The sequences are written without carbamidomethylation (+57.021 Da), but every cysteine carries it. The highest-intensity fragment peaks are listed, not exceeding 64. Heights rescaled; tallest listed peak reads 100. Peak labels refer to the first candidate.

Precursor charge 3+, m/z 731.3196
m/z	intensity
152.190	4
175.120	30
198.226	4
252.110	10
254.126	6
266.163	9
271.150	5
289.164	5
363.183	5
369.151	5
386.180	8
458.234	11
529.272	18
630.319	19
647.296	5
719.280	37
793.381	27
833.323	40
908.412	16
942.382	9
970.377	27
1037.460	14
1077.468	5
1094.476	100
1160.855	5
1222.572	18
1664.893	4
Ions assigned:
y1	175.120
y4	458.234
y5	529.272
y6	630.319
y7	793.381
y8	908.412
y9	1037.460
y10	1094.476
y11	1222.572
b2	271.150
b3	386.180
b6	719.280
b7	833.323
b8	970.377
y10-NH3	1077.468
b2-NH3	254.126
b3-NH3	369.151
a8	942.382
NH internal	252.110
HK internal	266.163
Candidates, best first: {"NRDMSDNHKGEDYTAGPER": 0.99}
PTMs: none; Monoisotopic mass: 2190.9349 Da; Intensity explained: 93%; Backbone bonds with an ion: 13 of 18; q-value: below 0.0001; From protein: 50s ribosomal protein L17, putative (LtaPh_1601600, A0A640KIQ7); Location: 248-266; Stretches of unproven order: N1-R2, M4-D6, G16-E18

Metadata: The study covers Leishmania tarentolae and Trypanosoma cruzi cruzi. Peptides were generated by digestion with trypsin. Acquisition details: instrument Q Exactive, fragmentation HCD.